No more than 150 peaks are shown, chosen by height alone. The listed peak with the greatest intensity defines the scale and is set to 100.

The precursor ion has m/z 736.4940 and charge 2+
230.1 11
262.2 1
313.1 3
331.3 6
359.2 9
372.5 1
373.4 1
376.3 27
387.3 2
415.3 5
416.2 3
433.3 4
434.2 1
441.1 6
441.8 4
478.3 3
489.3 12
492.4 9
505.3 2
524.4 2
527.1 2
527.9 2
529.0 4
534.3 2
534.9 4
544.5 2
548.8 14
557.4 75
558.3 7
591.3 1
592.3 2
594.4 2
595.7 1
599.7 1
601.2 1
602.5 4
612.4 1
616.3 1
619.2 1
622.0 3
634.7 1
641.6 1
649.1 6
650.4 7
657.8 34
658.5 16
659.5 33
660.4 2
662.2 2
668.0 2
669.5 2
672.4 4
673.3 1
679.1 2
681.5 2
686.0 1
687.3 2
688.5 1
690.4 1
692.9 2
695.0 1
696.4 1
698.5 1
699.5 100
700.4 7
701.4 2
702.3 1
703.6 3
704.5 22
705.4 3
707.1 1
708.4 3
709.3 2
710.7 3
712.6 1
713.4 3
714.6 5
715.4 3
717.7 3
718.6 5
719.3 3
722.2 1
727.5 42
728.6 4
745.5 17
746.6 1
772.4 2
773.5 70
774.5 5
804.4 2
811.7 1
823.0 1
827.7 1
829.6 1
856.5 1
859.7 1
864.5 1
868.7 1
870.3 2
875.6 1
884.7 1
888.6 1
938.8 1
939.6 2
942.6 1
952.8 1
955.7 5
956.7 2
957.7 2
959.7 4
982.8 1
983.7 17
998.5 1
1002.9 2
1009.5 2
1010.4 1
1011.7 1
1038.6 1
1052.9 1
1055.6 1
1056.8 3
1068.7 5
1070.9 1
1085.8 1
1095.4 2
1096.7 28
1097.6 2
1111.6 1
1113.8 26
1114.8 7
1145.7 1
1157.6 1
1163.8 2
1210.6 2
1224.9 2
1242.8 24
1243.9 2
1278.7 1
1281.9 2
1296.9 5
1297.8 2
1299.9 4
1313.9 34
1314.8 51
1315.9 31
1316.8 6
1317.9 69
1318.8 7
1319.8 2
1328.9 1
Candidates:
  [+229.1629]-EGK[+229.1629]PLLK[+229.1629]: 99%
Modified residues: a TMT 6/10/11-plex tag on the N-terminus, a TMT 6/10/11-plex tag on K3 and a TMT 6/10/11-plex tag on K7 | Calculated monoisotopic mass: 1470.9742 Da | Mass error: -0.5 ppm | Bond coverage: 6 of 6 | Taxon: Homo sapiens | Measured neutral mass: 1470.973 Da | Order not fixed by the main ion series: none
Marked peaks: 331.3: a1 | 359.2: b1 | 376.3: y1 | 416.2: b2 | 489.3: y2 | 492.4: b5++ | 529.0: y5++ | 557.4: y6++ | 602.5: y3 | 681.5: y4-H2O | 699.5: y4 | 700.4: y4 iso1 | 727.5: p-H2O++ | 745.5: a3 | 773.5: b3 | 774.5: b3 iso1 | 955.7: a5 | 983.7: b5 | 1056.8: y5 | 1068.7: a6 | 1096.7: b6 | 1097.6: b6 iso1 | 1113.8: y6 | 1114.8: y6 iso1

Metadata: Sample from Homo sapiens. Experimental condition: fraction: 18. Protease: trypsin. Note that the data were acquired on Orbitrap Fusion Lumos with CID fragmentation. Fragment masses are of low resolution, good to about 0.5 m/z.